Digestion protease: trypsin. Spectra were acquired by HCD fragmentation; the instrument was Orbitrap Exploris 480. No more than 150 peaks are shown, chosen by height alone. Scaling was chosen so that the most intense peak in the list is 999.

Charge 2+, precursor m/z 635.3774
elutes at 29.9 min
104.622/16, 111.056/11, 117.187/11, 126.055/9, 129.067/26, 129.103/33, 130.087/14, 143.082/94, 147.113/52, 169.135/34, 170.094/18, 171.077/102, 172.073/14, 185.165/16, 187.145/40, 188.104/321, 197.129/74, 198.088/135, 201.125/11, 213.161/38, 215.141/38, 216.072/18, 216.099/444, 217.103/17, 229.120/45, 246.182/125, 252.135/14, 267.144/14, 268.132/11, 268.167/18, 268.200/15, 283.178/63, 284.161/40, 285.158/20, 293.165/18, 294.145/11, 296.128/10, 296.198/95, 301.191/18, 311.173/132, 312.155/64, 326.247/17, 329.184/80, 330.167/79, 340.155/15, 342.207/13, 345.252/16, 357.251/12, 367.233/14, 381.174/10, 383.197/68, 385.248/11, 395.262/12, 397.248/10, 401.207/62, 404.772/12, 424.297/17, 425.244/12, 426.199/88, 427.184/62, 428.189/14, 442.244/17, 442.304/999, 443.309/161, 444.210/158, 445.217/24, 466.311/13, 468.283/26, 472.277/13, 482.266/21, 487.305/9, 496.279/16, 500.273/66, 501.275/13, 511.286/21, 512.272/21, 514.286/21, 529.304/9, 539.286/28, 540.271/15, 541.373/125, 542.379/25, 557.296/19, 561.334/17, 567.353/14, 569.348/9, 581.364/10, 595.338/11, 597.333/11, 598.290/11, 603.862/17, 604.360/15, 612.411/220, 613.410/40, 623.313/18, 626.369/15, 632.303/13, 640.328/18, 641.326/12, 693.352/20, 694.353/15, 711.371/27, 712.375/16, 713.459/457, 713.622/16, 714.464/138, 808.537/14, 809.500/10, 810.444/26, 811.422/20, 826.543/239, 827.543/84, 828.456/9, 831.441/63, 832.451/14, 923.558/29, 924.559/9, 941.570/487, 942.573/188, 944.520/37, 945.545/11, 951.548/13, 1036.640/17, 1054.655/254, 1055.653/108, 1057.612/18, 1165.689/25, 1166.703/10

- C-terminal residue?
  The residue is lysine (K).

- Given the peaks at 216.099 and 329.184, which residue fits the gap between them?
  The observed gap, 113.085, agrees with the residue mass of leucine or isoleucine (L/I), 113.084.

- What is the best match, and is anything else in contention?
  NTLDLTAVPVVK
Reliability: 99%

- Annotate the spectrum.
  y1 at 147.113 | y2 at 246.182 | y3 at 345.252 | y4 at 442.304 | y5 at 541.373 | y6 at 612.411 | y7 at 713.459 | y8 at 826.543 | y9 at 941.570 | y10 at 1054.655 | b2 at 216.099 | b3 at 329.184 | b4 at 444.210 | b5 at 557.296 | b8 at 828.456 | y1-H2O at 129.103 | y1-NH3 at 130.087 | y8-H2O at 808.537 | y8-H2O²⁺ at 404.772 | y9-H2O at 923.558 | y10-H2O at 1036.640 | y11-H2O²⁺ at 569.348 | b2-H2O at 198.088 | b3-H2O at 311.173 | b3-NH3 at 312.155 | b4-H2O at 426.199 | b4-NH3 at 427.184 | b5-H2O at 539.286 | b5-NH3 at 540.271 | b6-H2O at 640.328 | b7-H2O at 711.371 | b8-H2O at 810.444 | b8-NH3 at 811.422 | a2 at 188.104 | a3 at 301.191 | a5 at 529.304 | precursor-H2O²⁺ at 626.369 | int. VP-CO at 169.135 | int. TL-CO at 187.145 | int. VP at 197.129 | int. LD-CO at 201.125 | int. TL at 215.141 | int. LD at 229.120 | int. AVP at 268.167 | int. VPV at 296.198 | int. TLD at 330.167 | int. LDL at 342.207 | int. AVPV at 367.233 | int. LTAV at 385.248 | int. DLTA at 401.207 | b2 isotope at 217.103 | b4-NH3 isotope at 428.189 | y4 isotope at 443.309 | b4 isotope at 445.217 | y5 isotope at 542.379 | y6 isotope at 613.410 | b6-H2O isotope at 641.326 | b7-H2O isotope at 712.375 | y7 isotope at 714.464 | y8 isotope at 827.543 | y9-H2O isotope at 924.559 | y9 isotope at 942.573 | y10 isotope at 1055.653

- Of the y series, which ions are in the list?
  y1, y2, y3, y4, y5, y6, y7, y8, y9 and y10.

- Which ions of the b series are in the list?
  b2, b3, b4, b5 and b8.

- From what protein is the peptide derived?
  3-deoxy-D-arabinoheptulosonate-7-phosphate synthase (SAMN02745219_02016, A0A1M6HH23, Desulfofundulus thermosubterraneus), residues 248 to 259.